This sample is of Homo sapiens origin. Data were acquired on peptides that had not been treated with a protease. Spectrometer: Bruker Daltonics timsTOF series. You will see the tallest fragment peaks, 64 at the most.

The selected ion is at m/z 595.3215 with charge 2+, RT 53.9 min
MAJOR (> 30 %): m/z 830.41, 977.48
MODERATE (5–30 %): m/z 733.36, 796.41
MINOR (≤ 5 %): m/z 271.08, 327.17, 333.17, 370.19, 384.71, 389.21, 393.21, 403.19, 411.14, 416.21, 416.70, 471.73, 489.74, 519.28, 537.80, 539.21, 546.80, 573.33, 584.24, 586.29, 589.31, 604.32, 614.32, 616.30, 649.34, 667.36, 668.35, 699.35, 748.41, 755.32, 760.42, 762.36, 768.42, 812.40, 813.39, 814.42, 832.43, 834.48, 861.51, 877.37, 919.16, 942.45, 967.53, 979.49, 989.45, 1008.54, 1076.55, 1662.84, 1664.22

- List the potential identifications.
  LVFPFRTFY, probability 0.99

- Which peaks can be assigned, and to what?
  586.29 y4; 733.36 y5; 830.41 y6; 977.48 y7; 1076.55 y8; 604.32 b5; 760.42 b6; 861.51 b7; 1008.54 b8; 812.40 y6-H2O; 813.39 y6-NH3; 649.34 int. PFRTF

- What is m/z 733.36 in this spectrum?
  The m/z 733.36 peak is y5, meaning the last 5 residues (FRTFY), charge 1+.

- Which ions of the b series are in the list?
  b5, b6, b7 and b8.

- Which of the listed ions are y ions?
  y4, y5, y6, y7 and y8.

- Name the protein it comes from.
  Dual adapter for phosphotyrosine and 3-phosphotyrosine and 3-phosphoinositide (DAPP1, Q9UN19), residues 230 to 238.